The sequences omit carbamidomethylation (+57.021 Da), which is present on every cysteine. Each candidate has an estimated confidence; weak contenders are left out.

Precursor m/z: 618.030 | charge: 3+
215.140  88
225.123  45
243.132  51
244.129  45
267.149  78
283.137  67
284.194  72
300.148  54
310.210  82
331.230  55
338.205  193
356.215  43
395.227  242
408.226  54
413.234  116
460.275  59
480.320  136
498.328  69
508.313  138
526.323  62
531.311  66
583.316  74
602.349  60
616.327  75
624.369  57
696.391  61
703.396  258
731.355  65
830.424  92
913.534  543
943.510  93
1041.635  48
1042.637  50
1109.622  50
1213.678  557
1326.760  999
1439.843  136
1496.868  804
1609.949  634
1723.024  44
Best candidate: ELLGIIGDKPITAAELAK (confidence 99%)
Modified residues: none
Elemental formula: C84H146N20O26
Monoisotopic mass: 1851.0717 Da
Share of listed intensity explained: 84%
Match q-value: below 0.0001
Protein: M16 family peptidase (CCNA_02661, A0A0H3CB39)
Protein positions: 821-838
Protein's organism: Caulobacter vibrioides
Precursor neutral mass: 1851.068 Da
Residues whose order the peaks leave open: G7-D8, P10-I11, L16-K18
Ions assigned:
ion	m/z
a2+	215.14
b2-H2O+	225.12
b2+	243.13
int DK	244.13
int LLG	284.19
y3+	331.23
b3-H2O+	338.21
b3+	356.22
b4-H2O+	395.23
b4+	413.23
y4+	460.28
a5+	498.33
b5-H2O+	508.31
b5+	526.32
y5+	531.31
y6+	602.35
y7+	703.40
y9+	913.53
y10+	1041.64
y10+ isotope	1042.64
y12+	1213.68
y13+	1326.76
y14+	1439.84
y15+	1496.87
y16+	1609.95
y17+	1723.02

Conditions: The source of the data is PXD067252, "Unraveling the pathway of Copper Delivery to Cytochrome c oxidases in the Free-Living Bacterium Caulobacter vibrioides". The sample material stems from Caulobacter vibrioides NA1000. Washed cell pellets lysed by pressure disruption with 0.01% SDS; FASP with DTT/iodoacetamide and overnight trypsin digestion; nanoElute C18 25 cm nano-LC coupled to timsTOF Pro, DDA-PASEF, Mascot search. The sample: strain: NA1000; material: whole cells. Digest: trypsin. Run on timsTOF Pro.